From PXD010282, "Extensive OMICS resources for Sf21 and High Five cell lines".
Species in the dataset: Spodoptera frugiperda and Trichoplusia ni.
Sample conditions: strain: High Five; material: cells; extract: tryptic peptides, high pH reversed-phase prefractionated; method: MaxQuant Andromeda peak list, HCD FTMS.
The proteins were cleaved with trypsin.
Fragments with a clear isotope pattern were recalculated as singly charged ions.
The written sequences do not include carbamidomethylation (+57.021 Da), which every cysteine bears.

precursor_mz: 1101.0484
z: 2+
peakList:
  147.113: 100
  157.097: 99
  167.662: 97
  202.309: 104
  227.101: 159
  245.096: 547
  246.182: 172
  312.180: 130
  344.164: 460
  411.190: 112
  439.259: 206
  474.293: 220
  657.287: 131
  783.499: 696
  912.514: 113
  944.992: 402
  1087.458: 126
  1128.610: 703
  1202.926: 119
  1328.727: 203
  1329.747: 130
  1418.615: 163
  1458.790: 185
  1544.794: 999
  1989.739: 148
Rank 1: SPEPM(ox)VSETVSEEPVIEVVK (90%)
Mods: oxidation on M5
Molecular formula: C95H157N21O36S
Bond coverage: 8 of 19
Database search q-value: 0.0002
Protein: Nesprin-1-like isoform X1 (LOC113497210, A0A7E5VVT2)
Fragment matches:
147.113  y1
246.182  y2
474.293  y4
783.499  y7
1128.610  y10
1328.727  y12
1544.794  y14
411.190  b4
657.287  b6
1418.615  b13
157.097  a2
227.101  int(PE)
245.096  int(PM(ox))
344.164  int(PM(ox)V)